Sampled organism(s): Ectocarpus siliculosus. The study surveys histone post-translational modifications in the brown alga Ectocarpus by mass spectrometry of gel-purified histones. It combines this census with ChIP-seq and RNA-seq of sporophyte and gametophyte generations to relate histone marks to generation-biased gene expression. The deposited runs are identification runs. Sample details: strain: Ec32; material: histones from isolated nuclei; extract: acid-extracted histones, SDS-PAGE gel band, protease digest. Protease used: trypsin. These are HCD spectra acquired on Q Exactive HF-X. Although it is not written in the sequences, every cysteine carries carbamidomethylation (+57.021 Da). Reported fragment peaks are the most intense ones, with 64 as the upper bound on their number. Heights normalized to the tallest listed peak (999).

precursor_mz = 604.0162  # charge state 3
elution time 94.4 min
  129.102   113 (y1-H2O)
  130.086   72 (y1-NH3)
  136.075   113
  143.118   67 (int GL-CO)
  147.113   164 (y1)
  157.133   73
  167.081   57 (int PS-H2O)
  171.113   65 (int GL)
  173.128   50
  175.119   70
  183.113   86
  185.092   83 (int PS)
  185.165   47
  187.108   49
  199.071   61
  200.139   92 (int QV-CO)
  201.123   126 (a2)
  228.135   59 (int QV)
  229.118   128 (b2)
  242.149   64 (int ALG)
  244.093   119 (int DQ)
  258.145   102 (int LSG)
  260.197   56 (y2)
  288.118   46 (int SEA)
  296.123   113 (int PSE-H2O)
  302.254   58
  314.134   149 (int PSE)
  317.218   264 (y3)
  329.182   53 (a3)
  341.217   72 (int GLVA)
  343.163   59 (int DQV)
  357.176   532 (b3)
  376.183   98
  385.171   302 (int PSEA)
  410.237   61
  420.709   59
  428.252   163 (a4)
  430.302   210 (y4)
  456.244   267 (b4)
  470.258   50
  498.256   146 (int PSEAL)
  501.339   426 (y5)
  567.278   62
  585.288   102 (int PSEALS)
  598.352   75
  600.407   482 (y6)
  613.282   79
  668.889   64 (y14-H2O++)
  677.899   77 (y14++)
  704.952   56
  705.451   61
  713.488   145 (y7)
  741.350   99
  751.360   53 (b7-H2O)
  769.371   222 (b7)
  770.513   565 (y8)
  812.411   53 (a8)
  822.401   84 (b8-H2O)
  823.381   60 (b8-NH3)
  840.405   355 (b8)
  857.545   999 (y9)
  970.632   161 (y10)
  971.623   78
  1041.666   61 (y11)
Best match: LDQVPSEALSGLVALGLK
ID confidence: confident
Bonds covered: 14 of 17 | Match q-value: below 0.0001 | Protein: Uncharacterized protein (Esi_0430_0005, D8LN90) | Organism: Ectocarpus siliculosus | Order not shown by the fragments: L1-D2, P5-E7